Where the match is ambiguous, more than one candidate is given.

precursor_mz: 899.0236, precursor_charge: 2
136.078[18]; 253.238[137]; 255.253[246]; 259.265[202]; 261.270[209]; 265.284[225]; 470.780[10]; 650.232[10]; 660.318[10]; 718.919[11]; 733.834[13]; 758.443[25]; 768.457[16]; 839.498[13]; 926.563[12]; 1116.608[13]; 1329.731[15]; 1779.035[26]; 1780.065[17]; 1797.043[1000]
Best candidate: [TMTpro]-GIGPEISASVMK[TMTpro]
P(correct): 0.90
Modifications: a TMTpro tag on the N-terminus and a TMTpro tag on K12
Calculated mass: 1796.0363 Da
Error: -2.0 ppm
Neutral mass: 1796.033 Da
Specificity: one end was not made by the enzyme
Identified fragments: 758.443 b5, 768.457 y4, 839.498 y5, 1116.608 b9, 1797.043 parent

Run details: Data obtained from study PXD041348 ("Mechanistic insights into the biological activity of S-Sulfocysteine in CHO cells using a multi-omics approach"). The sample derives from Cricetulus griseus. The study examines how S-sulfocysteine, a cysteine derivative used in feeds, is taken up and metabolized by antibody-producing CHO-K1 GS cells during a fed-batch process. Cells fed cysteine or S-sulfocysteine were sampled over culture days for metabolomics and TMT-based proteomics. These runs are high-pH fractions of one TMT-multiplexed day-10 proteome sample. Recorded for this sample: run type: fraction series; strain: CHO-K1 GS; material: cells; extract: tryptic peptides, high pH reversed-phase fraction; fraction: fraction 3. Peptides were produced with trypsin as the protease. The experiment used timsTOF Pro as its mass spectrometer.